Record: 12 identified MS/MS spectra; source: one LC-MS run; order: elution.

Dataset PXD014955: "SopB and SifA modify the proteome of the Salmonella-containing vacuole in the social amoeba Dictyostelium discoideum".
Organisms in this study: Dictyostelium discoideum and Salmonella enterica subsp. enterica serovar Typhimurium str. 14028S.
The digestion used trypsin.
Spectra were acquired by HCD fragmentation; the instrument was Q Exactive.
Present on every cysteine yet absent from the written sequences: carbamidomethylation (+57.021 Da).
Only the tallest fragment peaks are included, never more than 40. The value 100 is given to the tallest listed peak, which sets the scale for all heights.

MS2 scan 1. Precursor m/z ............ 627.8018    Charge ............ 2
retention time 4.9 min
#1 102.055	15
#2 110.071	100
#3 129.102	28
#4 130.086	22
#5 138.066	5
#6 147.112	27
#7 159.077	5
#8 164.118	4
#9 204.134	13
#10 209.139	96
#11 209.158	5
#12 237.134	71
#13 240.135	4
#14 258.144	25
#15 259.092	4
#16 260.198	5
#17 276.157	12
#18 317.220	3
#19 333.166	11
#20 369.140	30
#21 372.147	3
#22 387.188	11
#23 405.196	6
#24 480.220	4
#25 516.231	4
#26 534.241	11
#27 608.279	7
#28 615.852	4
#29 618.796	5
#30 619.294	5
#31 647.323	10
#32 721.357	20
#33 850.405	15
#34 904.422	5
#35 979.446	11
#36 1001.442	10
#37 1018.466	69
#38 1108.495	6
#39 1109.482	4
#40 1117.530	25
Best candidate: HVNEQLEEEK (0.99)
Ion assignments: 102.055 -> immonium E | 110.071 -> immonium H | 129.102 -> y1-H2O | 130.086 -> y1-NH3 | 147.112 -> y1 | 209.139 -> a2 | 237.134 -> b2 | 258.144 -> y2-H2O | 259.092 -> int(EE) | 276.157 -> y2 | 333.166 -> b3-H2O | 387.188 -> y3-H2O | 405.196 -> y3 | 480.220 -> b4 | 516.231 -> y4-H2O | 534.241 -> y4 | 608.279 -> b5 | 618.796 -> prec-H2O++ | 619.294 -> prec-NH3++ | 647.323 -> y5 | 721.357 -> b6 | 850.405 -> b7 | 904.422 -> y7 | 979.446 -> b8 | 1001.442 -> y8-NH3 | 1018.466 -> y8 | 1108.495 -> b9 | 1117.530 -> y9

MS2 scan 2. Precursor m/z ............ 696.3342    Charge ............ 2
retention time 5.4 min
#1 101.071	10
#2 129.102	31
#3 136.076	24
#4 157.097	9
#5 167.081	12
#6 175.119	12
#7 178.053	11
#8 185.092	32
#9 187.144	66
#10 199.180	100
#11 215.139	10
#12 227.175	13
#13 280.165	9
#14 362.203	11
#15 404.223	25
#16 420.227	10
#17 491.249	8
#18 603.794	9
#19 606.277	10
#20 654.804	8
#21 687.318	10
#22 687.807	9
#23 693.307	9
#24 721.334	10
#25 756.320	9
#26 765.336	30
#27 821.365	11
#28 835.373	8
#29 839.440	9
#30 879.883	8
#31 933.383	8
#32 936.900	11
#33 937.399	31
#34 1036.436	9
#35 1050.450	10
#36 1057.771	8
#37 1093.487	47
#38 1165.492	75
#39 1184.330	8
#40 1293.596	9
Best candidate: IIDSQNETETNK (0.99)
Ion assignments: 101.071 -> immonium Q | 129.102 -> y1-H2O | 199.180 -> a2 | 227.175 -> b2 | 362.203 -> y3 | 491.249 -> y4 | 687.318 -> prec-H2O++ | 721.334 -> y6 | 835.373 -> y7 | 1050.450 -> y9 | 1165.492 -> y10

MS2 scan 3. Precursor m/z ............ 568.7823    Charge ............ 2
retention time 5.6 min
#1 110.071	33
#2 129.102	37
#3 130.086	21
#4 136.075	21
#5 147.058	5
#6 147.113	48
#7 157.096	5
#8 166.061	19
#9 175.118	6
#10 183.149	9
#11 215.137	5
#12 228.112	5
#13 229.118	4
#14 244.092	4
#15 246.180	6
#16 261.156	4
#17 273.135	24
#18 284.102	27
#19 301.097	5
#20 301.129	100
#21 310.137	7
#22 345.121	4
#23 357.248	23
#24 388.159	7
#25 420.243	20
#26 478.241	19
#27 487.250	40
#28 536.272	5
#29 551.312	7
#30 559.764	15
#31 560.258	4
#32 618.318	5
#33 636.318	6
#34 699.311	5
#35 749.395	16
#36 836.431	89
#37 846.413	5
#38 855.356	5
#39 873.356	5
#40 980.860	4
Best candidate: YHSLTDSSVK (0.99)
Ion assignments: 110.071 -> immonium H | 129.102 -> y1-H2O | 130.086 -> y1-NH3 | 136.075 -> immonium Y | 147.113 -> y1 | 215.137 -> int(LT) | 246.180 -> y2 | 273.135 -> a2 | 301.129 -> b2 | 388.159 -> b3 | 420.243 -> y4 | 478.241 -> y9-H2O++ | 487.250 -> y9++ | 636.318 -> y6 | 699.311 -> b6-H2O | 749.395 -> y7 | 836.431 -> y8

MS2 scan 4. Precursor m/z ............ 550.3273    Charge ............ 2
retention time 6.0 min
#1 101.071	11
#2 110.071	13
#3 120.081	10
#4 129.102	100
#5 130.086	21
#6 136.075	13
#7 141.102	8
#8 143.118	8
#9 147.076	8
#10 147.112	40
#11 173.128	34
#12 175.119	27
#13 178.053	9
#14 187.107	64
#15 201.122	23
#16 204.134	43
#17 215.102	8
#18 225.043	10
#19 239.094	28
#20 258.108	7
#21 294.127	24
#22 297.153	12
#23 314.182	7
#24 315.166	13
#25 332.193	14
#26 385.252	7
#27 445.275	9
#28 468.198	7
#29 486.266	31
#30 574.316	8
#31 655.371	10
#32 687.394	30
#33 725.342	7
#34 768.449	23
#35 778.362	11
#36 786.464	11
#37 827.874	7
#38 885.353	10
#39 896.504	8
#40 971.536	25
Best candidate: KGQVLEIQGK (0.99)
Ion assignments: 101.071 -> immonium Q | 129.102 -> y1-H2O | 130.086 -> y1-NH3 | 147.112 -> y1 | 187.107 -> y2-NH3 | 204.134 -> y2 | 297.153 -> b3-NH3 | 314.182 -> b3 | 315.166 -> y3-NH3 | 332.193 -> y3 | 445.275 -> y4 | 574.316 -> y5 | 655.371 -> b6 | 687.394 -> y6 | 768.449 -> b7 | 786.464 -> y7 | 896.504 -> b8 | 971.536 -> y9

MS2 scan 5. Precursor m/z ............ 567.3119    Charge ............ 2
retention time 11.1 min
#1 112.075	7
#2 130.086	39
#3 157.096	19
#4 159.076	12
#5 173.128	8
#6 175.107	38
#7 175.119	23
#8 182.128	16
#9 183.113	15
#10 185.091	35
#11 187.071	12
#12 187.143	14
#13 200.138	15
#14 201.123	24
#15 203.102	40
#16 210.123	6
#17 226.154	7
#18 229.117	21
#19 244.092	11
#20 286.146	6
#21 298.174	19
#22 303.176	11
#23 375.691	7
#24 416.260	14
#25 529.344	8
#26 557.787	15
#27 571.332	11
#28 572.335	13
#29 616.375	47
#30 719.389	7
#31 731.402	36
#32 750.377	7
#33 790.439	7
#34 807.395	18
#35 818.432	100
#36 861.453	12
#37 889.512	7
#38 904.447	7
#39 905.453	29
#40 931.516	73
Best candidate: TTLSDSLIQR (0.99)
Ion assignments: 173.128 -> int(LS-CO) | 175.107 -> a2 | 175.119 -> y1 | 183.113 -> int(LS-H2O) | 185.091 -> b2-H2O | 201.123 -> int(LS) | 203.102 -> b2 | 298.174 -> b3-H2O | 303.176 -> y2 | 416.260 -> y3 | 529.344 -> y4 | 616.375 -> y5 | 731.402 -> y6 | 818.432 -> y7 | 931.516 -> y8

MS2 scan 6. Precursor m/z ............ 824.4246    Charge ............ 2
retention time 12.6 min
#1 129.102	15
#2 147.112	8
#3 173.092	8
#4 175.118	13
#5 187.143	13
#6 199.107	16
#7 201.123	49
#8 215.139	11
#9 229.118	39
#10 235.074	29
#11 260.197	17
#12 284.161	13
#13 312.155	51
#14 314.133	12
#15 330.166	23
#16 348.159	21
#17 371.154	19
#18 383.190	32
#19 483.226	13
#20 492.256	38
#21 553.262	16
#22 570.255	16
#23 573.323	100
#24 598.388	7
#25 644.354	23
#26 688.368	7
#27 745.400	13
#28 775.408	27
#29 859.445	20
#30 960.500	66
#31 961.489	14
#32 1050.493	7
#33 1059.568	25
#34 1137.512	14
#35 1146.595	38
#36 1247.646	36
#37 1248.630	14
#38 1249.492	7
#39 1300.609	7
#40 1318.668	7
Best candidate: DLTATSVTNTAPTDIK (0.99)
Ion assignments: 129.102 -> y1-H2O | 147.112 -> y1 | 173.092 -> int(TA) | 187.143 -> int(LT-CO) | 199.107 -> int(PT) | 201.123 -> a2 | 215.139 -> int(LT) | 229.118 -> b2 | 260.197 -> y2 | 312.155 -> b3-H2O | 314.133 -> int(PTD) | 330.166 -> b3 | 383.190 -> b4-H2O | 573.323 -> y5 | 644.354 -> y6 | 745.400 -> y7 | 859.445 -> y8 | 960.500 -> y9 | 1059.568 -> y10 | 1146.595 -> y11 | 1247.646 -> y12 | 1318.668 -> y13

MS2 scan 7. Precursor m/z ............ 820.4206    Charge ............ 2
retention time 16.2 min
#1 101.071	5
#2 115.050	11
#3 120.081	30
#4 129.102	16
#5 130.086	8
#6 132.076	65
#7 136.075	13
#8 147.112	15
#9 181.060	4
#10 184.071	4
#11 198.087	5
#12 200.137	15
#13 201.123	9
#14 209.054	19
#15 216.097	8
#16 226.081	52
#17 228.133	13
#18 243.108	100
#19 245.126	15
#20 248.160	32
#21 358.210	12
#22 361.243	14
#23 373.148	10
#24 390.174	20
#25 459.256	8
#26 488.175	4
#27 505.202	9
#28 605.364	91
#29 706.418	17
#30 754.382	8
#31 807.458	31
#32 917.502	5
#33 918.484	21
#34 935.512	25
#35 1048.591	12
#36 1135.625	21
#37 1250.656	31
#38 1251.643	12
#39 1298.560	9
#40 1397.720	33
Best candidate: NQFDSLQTTPFITK (0.99)
Ion assignments: 101.071 -> immonium Q | 120.081 -> immonium F | 129.102 -> y1-H2O | 130.086 -> y1-NH3 | 147.112 -> y1 | 201.123 -> int(SL) | 226.081 -> b2-NH3 | 243.108 -> b2 | 245.126 -> int(PF) | 248.160 -> y2 | 358.210 -> int(PFI) | 361.243 -> y3 | 373.148 -> b3-NH3 | 390.174 -> b3 | 459.256 -> y8-H2O++ | 488.175 -> b4-NH3 | 505.202 -> b4 | 605.364 -> y5 | 706.418 -> y6 | 754.382 -> y13-H2O++ | 807.458 -> y7 | 917.502 -> y8-H2O | 918.484 -> y8-NH3 | 935.512 -> y8 | 1048.591 -> y9 | 1135.625 -> y10 | 1250.656 -> y11 | 1397.720 -> y12

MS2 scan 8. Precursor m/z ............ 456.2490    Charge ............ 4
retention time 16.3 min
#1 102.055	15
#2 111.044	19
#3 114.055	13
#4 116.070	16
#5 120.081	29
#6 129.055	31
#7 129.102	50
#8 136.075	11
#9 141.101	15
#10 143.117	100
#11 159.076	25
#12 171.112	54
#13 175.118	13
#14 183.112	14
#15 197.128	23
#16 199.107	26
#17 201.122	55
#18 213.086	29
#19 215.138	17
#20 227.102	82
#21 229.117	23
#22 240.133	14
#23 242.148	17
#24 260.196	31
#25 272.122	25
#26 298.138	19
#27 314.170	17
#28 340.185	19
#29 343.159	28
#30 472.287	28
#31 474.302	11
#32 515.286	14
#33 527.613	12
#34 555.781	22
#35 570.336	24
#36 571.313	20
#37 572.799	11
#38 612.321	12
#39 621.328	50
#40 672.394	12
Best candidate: GLAPEIPDLDKFHEKL (0.90)
Ion assignments: 102.055 -> immonium E | 120.081 -> immonium F | 143.117 -> a2 | 171.112 -> b2 | 242.148 -> b3 | 260.196 -> y2 | 298.138 -> int(APE) | 340.185 -> int(PEI) | 515.286 -> y8++ | 527.613 -> y13+++ | 572.799 -> y9++ | 612.321 -> y10-H2O++ | 621.328 -> y10++

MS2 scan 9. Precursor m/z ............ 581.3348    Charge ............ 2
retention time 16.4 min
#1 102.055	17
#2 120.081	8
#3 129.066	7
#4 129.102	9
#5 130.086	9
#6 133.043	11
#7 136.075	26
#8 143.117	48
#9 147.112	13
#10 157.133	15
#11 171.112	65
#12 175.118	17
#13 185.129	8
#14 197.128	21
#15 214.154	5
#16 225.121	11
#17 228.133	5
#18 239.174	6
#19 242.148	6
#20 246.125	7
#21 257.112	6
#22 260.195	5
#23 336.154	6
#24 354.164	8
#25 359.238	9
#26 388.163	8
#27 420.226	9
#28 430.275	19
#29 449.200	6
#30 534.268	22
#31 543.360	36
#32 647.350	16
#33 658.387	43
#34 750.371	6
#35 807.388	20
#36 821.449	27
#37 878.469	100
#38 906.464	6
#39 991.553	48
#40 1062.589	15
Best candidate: VALGYDLAALR (0.99)
Ion assignments: 136.075 -> immonium Y | 143.117 -> a2 | 157.133 -> int(AL-CO) | 171.112 -> b2 | 175.118 -> y1 | 185.129 -> int(AL) | 242.148 -> int(ALG) | 359.238 -> y3 | 430.275 -> y4 | 449.200 -> int(LGYD) | 543.360 -> y5 | 658.387 -> y6 | 821.449 -> y7 | 878.469 -> y8 | 991.553 -> y9 | 1062.589 -> y10

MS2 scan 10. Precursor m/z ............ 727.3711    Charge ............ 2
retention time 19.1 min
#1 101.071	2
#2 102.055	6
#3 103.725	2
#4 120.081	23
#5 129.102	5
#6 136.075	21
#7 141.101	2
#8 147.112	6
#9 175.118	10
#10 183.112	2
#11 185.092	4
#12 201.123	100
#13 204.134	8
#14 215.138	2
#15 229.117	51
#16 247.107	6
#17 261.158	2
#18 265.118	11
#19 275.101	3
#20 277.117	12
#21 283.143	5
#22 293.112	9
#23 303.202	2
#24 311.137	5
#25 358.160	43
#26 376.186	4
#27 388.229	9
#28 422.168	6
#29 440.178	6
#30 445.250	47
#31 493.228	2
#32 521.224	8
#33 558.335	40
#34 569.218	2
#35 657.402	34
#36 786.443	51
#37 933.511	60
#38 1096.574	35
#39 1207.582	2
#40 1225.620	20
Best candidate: DIEYFEVIGGGVR (0.99)
Ion assignments: 102.055 -> immonium E | 120.081 -> immonium F | 136.075 -> immonium Y | 175.118 -> y1 | 201.123 -> a2 | 229.117 -> b2 | 265.118 -> int(EY-CO) | 275.101 -> int(EY-H2O) | 277.117 -> int(FE) | 283.143 -> int(YF-CO) | 293.112 -> int(EY) | 311.137 -> int(YF) | 358.160 -> b3 | 376.186 -> int(FEV) | 388.229 -> y4 | 422.168 -> int(EYF-H2O) | 440.178 -> int(EYF) | 445.250 -> y5 | 493.228 -> a4 | 521.224 -> b4 | 558.335 -> y6 | 569.218 -> int(EYFE) | 657.402 -> y7 | 786.443 -> y8 | 933.511 -> y9 | 1096.574 -> y10 | 1225.620 -> y11

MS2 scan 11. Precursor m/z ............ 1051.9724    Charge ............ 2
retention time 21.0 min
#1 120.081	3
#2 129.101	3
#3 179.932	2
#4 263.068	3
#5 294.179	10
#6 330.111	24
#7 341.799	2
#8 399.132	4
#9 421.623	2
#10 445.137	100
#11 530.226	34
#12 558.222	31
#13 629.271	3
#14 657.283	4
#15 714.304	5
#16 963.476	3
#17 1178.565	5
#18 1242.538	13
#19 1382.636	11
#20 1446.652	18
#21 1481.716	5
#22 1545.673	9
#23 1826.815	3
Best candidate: [-17.0265]-QAM[+15.9949]DIVGFSQEEQM[+15.9949]SIFK (0.90)
Ion assignments: 120.081 -> immonium F | 129.101 -> y1-H2O | 263.068 -> int(M[+15.9949]D) | 294.179 -> y2 | 330.111 -> b3 | 445.137 -> b4 | 530.226 -> a5 | 558.222 -> b5 | 657.283 -> b6 | 714.304 -> b7 | 963.476 -> y8-CH4SO | 1178.565 -> y10-CH4SO | 1446.652 -> y12 | 1481.716 -> y13-CH4SO

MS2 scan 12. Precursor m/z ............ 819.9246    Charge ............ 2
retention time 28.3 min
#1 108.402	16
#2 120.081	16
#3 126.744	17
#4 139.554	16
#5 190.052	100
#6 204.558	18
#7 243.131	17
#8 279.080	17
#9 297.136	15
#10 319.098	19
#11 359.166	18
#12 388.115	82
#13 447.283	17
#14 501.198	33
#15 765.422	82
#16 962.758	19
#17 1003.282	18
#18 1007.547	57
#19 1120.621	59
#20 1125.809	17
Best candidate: [+42.0106]-M[+15.9949]ESLIELPFNFLK (0.90)
Ion assignments: 120.081 -> immonium F | 190.052 -> b1 | 243.131 -> int(IE) | 319.098 -> b2 | 359.166 -> int(PFN) | 388.115 -> b3-H2O | 501.198 -> b4-H2O | 765.422 -> y6 | 1007.547 -> y8 | 1120.621 -> y9